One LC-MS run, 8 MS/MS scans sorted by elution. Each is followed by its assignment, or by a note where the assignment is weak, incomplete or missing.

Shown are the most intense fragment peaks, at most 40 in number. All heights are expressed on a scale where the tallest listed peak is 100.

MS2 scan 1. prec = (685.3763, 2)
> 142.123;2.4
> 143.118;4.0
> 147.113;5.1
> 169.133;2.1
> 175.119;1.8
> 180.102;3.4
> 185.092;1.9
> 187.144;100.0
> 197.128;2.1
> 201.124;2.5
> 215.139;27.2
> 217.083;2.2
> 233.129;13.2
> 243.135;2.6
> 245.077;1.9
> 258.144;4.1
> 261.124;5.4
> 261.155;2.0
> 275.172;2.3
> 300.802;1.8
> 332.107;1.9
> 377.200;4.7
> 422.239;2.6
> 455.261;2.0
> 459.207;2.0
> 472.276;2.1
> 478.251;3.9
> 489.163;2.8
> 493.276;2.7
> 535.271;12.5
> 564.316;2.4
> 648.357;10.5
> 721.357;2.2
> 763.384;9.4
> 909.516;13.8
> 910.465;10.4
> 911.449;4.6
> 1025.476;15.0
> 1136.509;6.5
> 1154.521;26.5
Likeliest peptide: LSPYPTISHINK (confidence 55%)
Peaks accounted for:
> 142.123;2.4 [unknown]
> 143.118;4.0 [unknown]
> 147.113;5.1 [y1+]
> 169.133;2.1 [unknown]
> 175.119;1.8 [unknown]
> 180.102;3.4 [unknown]
> 185.092;1.9 [unknown]
> 187.144;100.0 [unknown]
> 197.128;2.1 [unknown]
> 201.124;2.5 [b2+]
> 215.139;27.2 [unknown]
> 217.083;2.2 [unknown]
> 233.129;13.2 [unknown]
> 243.135;2.6 [unknown]
> 245.077;1.9 [unknown]
> 258.144;4.1 [unknown]
> 261.124;5.4 [unknown]
> 261.155;2.0 [y2+]
> 275.172;2.3 [unknown]
> 300.802;1.8 [unknown]
> 332.107;1.9 [unknown]
> 377.200;4.7 [unknown]
> 422.239;2.6 [unknown]
> 455.261;2.0 [y8++]
> 459.207;2.0 [unknown]
> 472.276;2.1 [unknown]
> 478.251;3.9 [unknown]
> 489.163;2.8 [unknown]
> 493.276;2.7 [unknown]
> 535.271;12.5 [unknown]
> 564.316;2.4 [unknown]
> 648.357;10.5 [unknown]
> 721.357;2.2 [unknown]
> 763.384;9.4 [unknown]
> 909.516;13.8 [y8+]
> 910.465;10.4 [unknown]
> 911.449;4.6 [unknown]
> 1025.476;15.0 [unknown]
> 1136.509;6.5 [unknown]
> 1154.521;26.5 [unknown]

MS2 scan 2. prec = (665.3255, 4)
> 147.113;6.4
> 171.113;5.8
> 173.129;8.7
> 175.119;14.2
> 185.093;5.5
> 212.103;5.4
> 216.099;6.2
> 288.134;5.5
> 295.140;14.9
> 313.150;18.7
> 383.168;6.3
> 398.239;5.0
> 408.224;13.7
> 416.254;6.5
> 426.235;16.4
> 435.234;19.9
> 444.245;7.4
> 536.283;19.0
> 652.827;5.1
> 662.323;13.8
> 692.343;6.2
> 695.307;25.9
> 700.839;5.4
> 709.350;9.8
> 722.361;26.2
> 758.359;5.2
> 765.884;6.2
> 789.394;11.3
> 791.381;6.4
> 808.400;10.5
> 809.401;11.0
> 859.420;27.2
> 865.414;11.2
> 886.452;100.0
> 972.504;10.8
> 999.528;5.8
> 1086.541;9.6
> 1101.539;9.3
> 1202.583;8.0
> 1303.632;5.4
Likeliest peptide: GTSHPTNLGSSSLNTTEIHWTPYR as its M+2 isotope (confidence 99%)
Chemical formula: C115H174N34O39
Monoisotopic mass: 2655.2677 Da
Cleavages seen: 16 of 23
Peaks accounted for:
> 147.113;6.4 [unknown]
> 171.113;5.8 [internal LG]
> 173.129;8.7 [unknown]
> 175.119;14.2 [y1+]
> 185.093;5.5 [unknown]
> 212.103;5.4 [unknown]
> 216.099;6.2 [internal TN]
> 288.134;5.5 [internal WT]
> 295.140;14.9 [internal PTN-H2O]
> 313.150;18.7 [internal PTN]
> 383.168;6.3 [b4+]
> 398.239;5.0 [unknown]
> 408.224;13.7 [unknown]
> 416.254;6.5 [unknown]
> 426.235;16.4 [internal PTNL]
> 435.234;19.9 [y3+]
> 444.245;7.4 [unknown]
> 536.283;19.0 [y4+]
> 652.827;5.1 [unknown]
> 662.323;13.8 [unknown]
> 692.343;6.2 [unknown]
> 695.307;25.9 [b7+]
> 700.839;5.4 [y11-NH3++]
> 709.350;9.8 [y11++]
> 722.361;26.2 [y5+]
> 758.359;5.2 [unknown]
> 765.884;6.2 [y12++]
> 789.394;11.3 [unknown]
> 791.381;6.4 [b8-NH3+]
> 808.400;10.5 [b8+]
> 809.401;11.0 [y13++]
> 859.420;27.2 [y6+]
> 865.414;11.2 [b9+]
> 886.452;100.0 [unknown]
> 972.504;10.8 [y7+]
> 999.528;5.8 [unknown]
> 1086.541;9.6 [unknown]
> 1101.539;9.3 [y8+]
> 1202.583;8.0 [y9+]
> 1303.632;5.4 [y10+]

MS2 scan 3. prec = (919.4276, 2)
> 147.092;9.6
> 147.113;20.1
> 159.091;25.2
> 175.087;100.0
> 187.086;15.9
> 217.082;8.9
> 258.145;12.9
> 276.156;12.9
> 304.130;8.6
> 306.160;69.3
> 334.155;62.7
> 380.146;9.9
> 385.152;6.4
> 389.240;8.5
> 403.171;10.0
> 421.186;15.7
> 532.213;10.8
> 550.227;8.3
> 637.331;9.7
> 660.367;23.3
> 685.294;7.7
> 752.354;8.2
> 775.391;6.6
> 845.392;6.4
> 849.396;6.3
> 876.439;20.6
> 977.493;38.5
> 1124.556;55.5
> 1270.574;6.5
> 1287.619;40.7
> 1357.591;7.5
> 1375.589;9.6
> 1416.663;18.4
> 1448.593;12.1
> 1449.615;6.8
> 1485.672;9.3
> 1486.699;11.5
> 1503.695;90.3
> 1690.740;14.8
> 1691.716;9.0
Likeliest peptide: FWSEYFTTDRDLEK as its M+1 isotope (confidence 99%)
Chemical formula: C85H117N19O27
Monoisotopic mass: 1835.8366 Da
Cleavages seen: 12 of 13
Peaks accounted for:
> 147.092;9.6 [unknown]
> 147.113;20.1 [y1+]
> 159.091;25.2 [immonium W]
> 175.087;100.0 [unknown]
> 187.086;15.9 [unknown]
> 217.082;8.9 [internal SE]
> 258.145;12.9 [y2-H2O+]
> 276.156;12.9 [y2+]
> 304.130;8.6 [unknown]
> 306.160;69.3 [a2+]
> 334.155;62.7 [b2+]
> 380.146;9.9 [internal SEY]
> 385.152;6.4 [unknown]
> 389.240;8.5 [y3+]
> 403.171;10.0 [unknown]
> 421.186;15.7 [b3+]
> 532.213;10.8 [b4-H2O+]
> 550.227;8.3 [b4+]
> 637.331;9.7 [unknown]
> 660.367;23.3 [y5+]
> 685.294;7.7 [unknown]
> 752.354;8.2 [y12++]
> 775.391;6.6 [y6+]
> 845.392;6.4 [y13++]
> 849.396;6.3 [unknown]
> 876.439;20.6 [y7+]
> 977.493;38.5 [y8+]
> 1124.556;55.5 [y9+]
> 1270.574;6.5 [unknown]
> 1287.619;40.7 [y10+]
> 1357.591;7.5 [unknown]
> 1375.589;9.6 [unknown]
> 1416.663;18.4 [y11+]
> 1448.593;12.1 [unknown]
> 1449.615;6.8 [unknown]
> 1485.672;9.3 [y12-H2O+]
> 1486.699;11.5 [unknown]
> 1503.695;90.3 [y12+]
> 1690.740;14.8 [b13+]
> 1691.716;9.0 [unknown]

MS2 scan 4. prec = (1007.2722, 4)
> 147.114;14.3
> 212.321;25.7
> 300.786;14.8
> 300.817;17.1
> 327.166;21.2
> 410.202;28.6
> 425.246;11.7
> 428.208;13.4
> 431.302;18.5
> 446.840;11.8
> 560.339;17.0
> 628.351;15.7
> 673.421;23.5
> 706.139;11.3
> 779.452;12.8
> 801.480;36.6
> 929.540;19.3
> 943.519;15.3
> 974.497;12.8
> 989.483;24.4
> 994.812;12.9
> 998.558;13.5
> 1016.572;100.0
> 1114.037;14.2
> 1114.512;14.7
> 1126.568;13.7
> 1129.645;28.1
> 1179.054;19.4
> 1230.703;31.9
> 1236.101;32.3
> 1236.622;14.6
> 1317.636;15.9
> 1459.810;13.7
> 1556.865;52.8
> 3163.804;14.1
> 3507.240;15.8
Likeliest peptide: VISHAISEHVEDAGVHSGDATLMLPTQTISQGAIEK(+57.02)VK (confidence 35%)
Peaks accounted for:
> 147.114;14.3 [y1+]
> 212.321;25.7 [unknown]
> 300.786;14.8 [unknown]
> 300.817;17.1 [unknown]
> 327.166;21.2 [internal PTQ]
> 410.202;28.6 [unknown]
> 425.246;11.7 [unknown]
> 428.208;13.4 [unknown]
> 431.302;18.5 [y3+]
> 446.840;11.8 [unknown]
> 560.339;17.0 [y4+]
> 628.351;15.7 [unknown]
> 673.421;23.5 [y5+]
> 706.139;11.3 [unknown]
> 779.452;12.8 [unknown]
> 801.480;36.6 [y7+]
> 929.540;19.3 [y8+]
> 943.519;15.3 [unknown]
> 974.497;12.8 [b9+]
> 989.483;24.4 [unknown]
> 994.812;12.9 [unknown]
> 998.558;13.5 [y9-H2O+]
> 1016.572;100.0 [y9+]
> 1114.037;14.2 [unknown]
> 1114.512;14.7 [unknown]
> 1126.568;13.7 [unknown]
> 1129.645;28.1 [y10+]
> 1179.054;19.4 [b23++]
> 1230.703;31.9 [y11+]
> 1236.101;32.3 [unknown]
> 1236.622;14.6 [unknown]
> 1317.636;15.9 [b12+]
> 1459.810;13.7 [y13+]
> 1556.865;52.8 [y14+]
> 3163.804;14.1 [unknown]
> 3507.240;15.8 [unknown]

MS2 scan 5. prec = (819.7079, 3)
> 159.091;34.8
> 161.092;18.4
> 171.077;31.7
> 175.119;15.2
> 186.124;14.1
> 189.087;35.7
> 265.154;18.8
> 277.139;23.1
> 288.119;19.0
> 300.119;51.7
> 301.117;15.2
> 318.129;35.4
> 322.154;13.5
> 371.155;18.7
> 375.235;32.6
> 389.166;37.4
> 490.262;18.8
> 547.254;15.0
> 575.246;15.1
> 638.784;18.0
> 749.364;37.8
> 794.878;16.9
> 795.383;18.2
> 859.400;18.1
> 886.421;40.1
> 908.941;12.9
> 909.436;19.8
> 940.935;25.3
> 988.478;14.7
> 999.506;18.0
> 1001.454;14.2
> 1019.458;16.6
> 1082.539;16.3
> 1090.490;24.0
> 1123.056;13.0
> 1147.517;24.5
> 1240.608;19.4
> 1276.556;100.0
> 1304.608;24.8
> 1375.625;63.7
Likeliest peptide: TSEAWYEGNLSAM(+15.99)LHC(+57.02)VDLSR as its M+2 isotope (confidence 99%)
Chemical formula: C104H159N29O36S2
Monoisotopic mass: 2454.0944 Da
Cleavages seen: 13 of 20
Peaks accounted for:
> 159.091;34.8 [immonium W]
> 161.092;18.4 [a2+]
> 171.077;31.7 [b2-H2O+]
> 175.119;15.2 [y1+]
> 186.124;14.1 [unknown]
> 189.087;35.7 [b2+]
> 265.154;18.8 [unknown]
> 277.139;23.1 [unknown]
> 288.119;19.0 [internal SEA]
> 300.119;51.7 [b3-H2O+]
> 301.117;15.2 [unknown]
> 318.129;35.4 [b3+]
> 322.154;13.5 [unknown]
> 371.155;18.7 [b4-H2O+]
> 375.235;32.6 [y3+]
> 389.166;37.4 [b4+]
> 490.262;18.8 [y4+]
> 547.254;15.0 [a5+]
> 575.246;15.1 [b5+]
> 638.784;18.0 [unknown]
> 749.364;37.8 [y6+]
> 794.878;16.9 [y14++]
> 795.383;18.2 [y14++ isotope]
> 859.400;18.1 [y15++]
> 886.421;40.1 [y7+]
> 908.941;12.9 [y16-CH4SO++]
> 909.436;19.8 [y16-CH4SO++ isotope]
> 940.935;25.3 [y16++]
> 988.478;14.7 [unknown]
> 999.506;18.0 [y8+]
> 1001.454;14.2 [unknown]
> 1019.458;16.6 [unknown]
> 1082.539;16.3 [y9-CH4SO+]
> 1090.490;24.0 [unknown]
> 1123.056;13.0 [unknown]
> 1147.517;24.5 [unknown]
> 1240.608;19.4 [y11-CH4SO+]
> 1276.556;100.0 [unknown]
> 1304.608;24.8 [y11+]
> 1375.625;63.7 [unknown]

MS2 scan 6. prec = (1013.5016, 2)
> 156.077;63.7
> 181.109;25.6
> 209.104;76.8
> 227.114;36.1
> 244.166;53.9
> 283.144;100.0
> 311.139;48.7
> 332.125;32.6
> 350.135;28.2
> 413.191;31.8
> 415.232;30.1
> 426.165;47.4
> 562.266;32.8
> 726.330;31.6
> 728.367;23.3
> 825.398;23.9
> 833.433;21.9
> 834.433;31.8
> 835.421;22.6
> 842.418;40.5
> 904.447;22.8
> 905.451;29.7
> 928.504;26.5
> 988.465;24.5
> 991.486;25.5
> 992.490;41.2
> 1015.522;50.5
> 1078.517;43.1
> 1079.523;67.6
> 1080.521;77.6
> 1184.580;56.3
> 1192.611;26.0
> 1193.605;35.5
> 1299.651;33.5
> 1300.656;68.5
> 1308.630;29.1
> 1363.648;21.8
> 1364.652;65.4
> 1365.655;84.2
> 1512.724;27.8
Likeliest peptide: HATFSIANPVYVGNAAWAH (confidence 99%)
Chemical formula: C94H132N26O25
Monoisotopic mass: 2024.9857 Da
Cleavages seen: 9 of 18
Peaks accounted for:
> 156.077;63.7 [y1+]
> 181.109;25.6 [a2+]
> 209.104;76.8 [b2+]
> 227.114;36.1 [y2+]
> 244.166;53.9 [unknown]
> 283.144;100.0 [unknown]
> 311.139;48.7 [unknown]
> 332.125;32.6 [unknown]
> 350.135;28.2 [unknown]
> 413.191;31.8 [y3+]
> 415.232;30.1 [unknown]
> 426.165;47.4 [unknown]
> 562.266;32.8 [unknown]
> 726.330;31.6 [y7+]
> 728.367;23.3 [b7+]
> 825.398;23.9 [y8+]
> 833.433;21.9 [unknown]
> 834.433;31.8 [unknown]
> 835.421;22.6 [unknown]
> 842.418;40.5 [b8+]
> 904.447;22.8 [unknown]
> 905.451;29.7 [unknown]
> 928.504;26.5 [unknown]
> 988.465;24.5 [y9+]
> 991.486;25.5 [unknown]
> 992.490;41.2 [unknown]
> 1015.522;50.5 [unknown]
> 1078.517;43.1 [unknown]
> 1079.523;67.6 [unknown]
> 1080.521;77.6 [unknown]
> 1184.580;56.3 [y11+]
> 1192.611;26.0 [unknown]
> 1193.605;35.5 [unknown]
> 1299.651;33.5 [unknown]
> 1300.656;68.5 [b12+]
> 1308.630;29.1 [unknown]
> 1363.648;21.8 [unknown]
> 1364.652;65.4 [unknown]
> 1365.655;84.2 [unknown]
> 1512.724;27.8 [unknown]

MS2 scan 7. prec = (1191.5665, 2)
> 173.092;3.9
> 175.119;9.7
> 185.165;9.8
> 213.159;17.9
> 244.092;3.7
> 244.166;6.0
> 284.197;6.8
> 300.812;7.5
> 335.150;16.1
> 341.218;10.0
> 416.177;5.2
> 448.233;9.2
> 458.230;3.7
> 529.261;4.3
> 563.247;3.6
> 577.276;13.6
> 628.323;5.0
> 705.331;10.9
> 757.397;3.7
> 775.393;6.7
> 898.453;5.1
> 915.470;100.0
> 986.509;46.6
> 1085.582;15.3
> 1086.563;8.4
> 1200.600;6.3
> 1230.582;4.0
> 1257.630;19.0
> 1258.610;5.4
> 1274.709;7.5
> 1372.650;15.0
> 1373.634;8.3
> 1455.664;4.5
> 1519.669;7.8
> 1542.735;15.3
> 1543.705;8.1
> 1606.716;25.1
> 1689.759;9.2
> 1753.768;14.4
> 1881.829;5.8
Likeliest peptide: LVATDGAFSM(+15.99)DGDVAPLQEIC(+57.02)R as its M+1 isotope (confidence 99%)
Chemical formula: C100H161N27O36S2
Monoisotopic mass: 2380.1039 Da
Cleavages seen: 17 of 21
Peaks accounted for:
> 173.092;3.9 [internal AT]
> 175.119;9.7 [y1+]
> 185.165;9.8 [a2+]
> 213.159;17.9 [b2+]
> 244.092;3.7 [internal DGA]
> 244.166;6.0 [unknown]
> 284.197;6.8 [b3+]
> 300.812;7.5 [unknown]
> 335.150;16.1 [y2+]
> 341.218;10.0 [unknown]
> 416.177;5.2 [unknown]
> 448.233;9.2 [y3+]
> 458.230;3.7 [unknown]
> 529.261;4.3 [unknown]
> 563.247;3.6 [unknown]
> 577.276;13.6 [y4+]
> 628.323;5.0 [b7+]
> 705.331;10.9 [y5+]
> 757.397;3.7 [b8-H2O+]
> 775.393;6.7 [b8+]
> 898.453;5.1 [y7-NH3+]
> 915.470;100.0 [y7+]
> 986.509;46.6 [y8+]
> 1085.582;15.3 [y9+]
> 1086.563;8.4 [unknown]
> 1200.600;6.3 [y10+]
> 1230.582;4.0 [unknown]
> 1257.630;19.0 [y11+]
> 1258.610;5.4 [unknown]
> 1274.709;7.5 [unknown]
> 1372.650;15.0 [y12+]
> 1373.634;8.3 [unknown]
> 1455.664;4.5 [unknown]
> 1519.669;7.8 [y13+]
> 1542.735;15.3 [unknown]
> 1543.705;8.1 [unknown]
> 1606.716;25.1 [y14+]
> 1689.759;9.2 [unknown]
> 1753.768;14.4 [y15+]
> 1881.829;5.8 [y17+]

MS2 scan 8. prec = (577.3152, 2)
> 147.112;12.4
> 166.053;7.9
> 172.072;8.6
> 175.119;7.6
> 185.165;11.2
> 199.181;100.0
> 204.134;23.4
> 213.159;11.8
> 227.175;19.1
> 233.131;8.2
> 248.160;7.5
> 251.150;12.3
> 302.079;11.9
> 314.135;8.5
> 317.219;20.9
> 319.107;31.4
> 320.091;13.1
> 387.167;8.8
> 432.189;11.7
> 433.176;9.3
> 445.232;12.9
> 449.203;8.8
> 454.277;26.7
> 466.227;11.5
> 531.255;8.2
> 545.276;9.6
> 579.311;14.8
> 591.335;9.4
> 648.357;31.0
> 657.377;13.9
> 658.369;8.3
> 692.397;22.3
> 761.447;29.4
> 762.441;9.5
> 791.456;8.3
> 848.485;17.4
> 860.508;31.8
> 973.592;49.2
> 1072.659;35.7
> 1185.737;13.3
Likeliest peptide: GTFGVLLW(+31.99)TK (confidence 40%)
Peaks accounted for:
> 147.112;12.4 [y1+]
> 166.053;7.9 [unknown]
> 172.072;8.6 [unknown]
> 175.119;7.6 [unknown]
> 185.165;11.2 [unknown]
> 199.181;100.0 [unknown]
> 204.134;23.4 [unknown]
> 213.159;11.8 [unknown]
> 227.175;19.1 [unknown]
> 233.131;8.2 [unknown]
> 248.160;7.5 [y2+]
> 251.150;12.3 [unknown]
> 302.079;11.9 [unknown]
> 314.135;8.5 [unknown]
> 317.219;20.9 [unknown]
> 319.107;31.4 [unknown]
> 320.091;13.1 [unknown]
> 387.167;8.8 [unknown]
> 432.189;11.7 [unknown]
> 433.176;9.3 [unknown]
> 445.232;12.9 [unknown]
> 449.203;8.8 [y3-NH3+]
> 454.277;26.7 [unknown]
> 466.227;11.5 [y3+]
> 531.255;8.2 [unknown]
> 545.276;9.6 [unknown]
> 579.311;14.8 [y4+]
> 591.335;9.4 [unknown]
> 648.357;31.0 [unknown]
> 657.377;13.9 [unknown]
> 658.369;8.3 [unknown]
> 692.397;22.3 [y5+]
> 761.447;29.4 [unknown]
> 762.441;9.5 [unknown]
> 791.456;8.3 [y6+]
> 848.485;17.4 [y7+]
> 860.508;31.8 [unknown]
> 973.592;49.2 [unknown]
> 1072.659;35.7 [unknown]
> 1185.737;13.3 [unknown]

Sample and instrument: The specimen is from Rattus norvegicus. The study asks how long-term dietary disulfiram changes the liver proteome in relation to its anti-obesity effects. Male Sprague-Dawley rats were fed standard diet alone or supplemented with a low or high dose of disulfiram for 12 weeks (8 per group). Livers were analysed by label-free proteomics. Recorded for this sample: strain: Sprague-Dawley; material: liver; treatment: disulfiram; dose: 100 mg/kg body weight; medium: standard diet; time: 12 weeks. The peptides result from digestion with trypsin. The spectra come from Q Exactive, and fragmentation was by HCD.